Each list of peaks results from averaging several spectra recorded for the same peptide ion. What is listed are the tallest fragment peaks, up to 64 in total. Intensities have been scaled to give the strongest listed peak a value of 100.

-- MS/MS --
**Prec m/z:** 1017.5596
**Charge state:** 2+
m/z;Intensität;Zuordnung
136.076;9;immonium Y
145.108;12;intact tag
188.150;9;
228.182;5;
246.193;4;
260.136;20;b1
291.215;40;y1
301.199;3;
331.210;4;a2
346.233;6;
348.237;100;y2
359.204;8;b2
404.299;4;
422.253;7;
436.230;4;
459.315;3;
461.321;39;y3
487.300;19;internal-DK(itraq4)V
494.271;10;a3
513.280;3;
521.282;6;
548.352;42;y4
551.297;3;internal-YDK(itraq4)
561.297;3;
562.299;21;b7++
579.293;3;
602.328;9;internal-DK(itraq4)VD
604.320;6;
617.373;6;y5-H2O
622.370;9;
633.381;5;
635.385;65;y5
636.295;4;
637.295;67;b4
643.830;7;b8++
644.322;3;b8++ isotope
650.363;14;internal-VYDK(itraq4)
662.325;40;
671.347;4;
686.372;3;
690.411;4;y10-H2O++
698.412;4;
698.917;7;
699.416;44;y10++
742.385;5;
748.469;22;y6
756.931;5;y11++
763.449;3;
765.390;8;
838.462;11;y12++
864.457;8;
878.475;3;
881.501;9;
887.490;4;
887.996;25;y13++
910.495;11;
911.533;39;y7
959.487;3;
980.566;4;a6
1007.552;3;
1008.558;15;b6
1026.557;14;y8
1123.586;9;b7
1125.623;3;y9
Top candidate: (itraq4)-DVYDK(itraq4)VDYLSSLGK(itraq4) (prob. 0.99)
Modifications: an iTRAQ 4-plex tag on the N-terminus, an iTRAQ 4-plex tag on K5 and an iTRAQ 4-plex tag on K14 | Chemical formula: C84[13C]9H148N19[15N]3O28 | Explained intensity: 78% | Bonds covered: 13 of 13 | Order not shown by the fragments: none

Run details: Material from Plasmodium falciparum was analysed. Fragmentation type: HCD.